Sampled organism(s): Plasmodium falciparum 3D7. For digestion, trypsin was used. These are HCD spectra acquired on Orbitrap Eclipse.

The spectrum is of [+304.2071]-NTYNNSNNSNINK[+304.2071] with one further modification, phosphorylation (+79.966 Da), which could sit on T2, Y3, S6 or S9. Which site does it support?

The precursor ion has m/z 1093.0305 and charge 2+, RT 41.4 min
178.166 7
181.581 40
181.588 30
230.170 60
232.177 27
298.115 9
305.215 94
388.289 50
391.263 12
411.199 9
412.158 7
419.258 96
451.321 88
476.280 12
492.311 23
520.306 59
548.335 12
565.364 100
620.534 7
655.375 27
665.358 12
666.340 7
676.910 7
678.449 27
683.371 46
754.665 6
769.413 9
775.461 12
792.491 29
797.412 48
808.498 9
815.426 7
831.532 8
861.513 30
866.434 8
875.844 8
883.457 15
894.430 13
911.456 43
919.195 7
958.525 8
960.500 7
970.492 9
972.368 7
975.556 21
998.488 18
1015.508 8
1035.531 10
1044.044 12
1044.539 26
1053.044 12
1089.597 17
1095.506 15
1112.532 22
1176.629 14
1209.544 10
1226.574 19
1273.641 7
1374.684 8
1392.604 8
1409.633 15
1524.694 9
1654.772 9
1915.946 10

The peptide is [+304.2071]-NTYNNSNNS[+79.9663]NINK[+304.2071], with the modification on S9. Looking at b6 at 998.488, b7 at 1112.532 and b8 at 1226.574, the match is with S9, not with S6. Agreement with b3 at 683.371, b4 at 797.412 and b5 at 911.456 is found for S9 but not for Y3. b2 at 520.306, b3 at 683.371 and b4 at 797.412: consistent with S9, not with T2.

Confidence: firm, 99%
Identified fragments:
y2	565.364
b1	419.258
intact tag	305.215
y1	451.321
b2	520.306
b4	797.412
b3	683.371
b5	911.456
y5-H3PO4	861.513
y4	792.491
y3	678.449
a3	655.375
parent-H3PO4^2+ M+1	1044.539
a2	492.311
b7	1112.532
y6-H3PO4	975.556
b8	1226.574
b6	998.488
y7-H3PO4	1089.597
a5	883.457
b7-NH3	1095.506
b10-H3PO4	1409.633
y8-H3PO4	1176.629
b5-NH3	894.430
parent-H3PO4^2+	1044.044
b3-H2O	665.358
y4-NH3	775.461
a1	391.263
y2-NH3	548.335
b8-NH3	1209.544
a4	769.413
a6	970.492
b3-NH3	666.340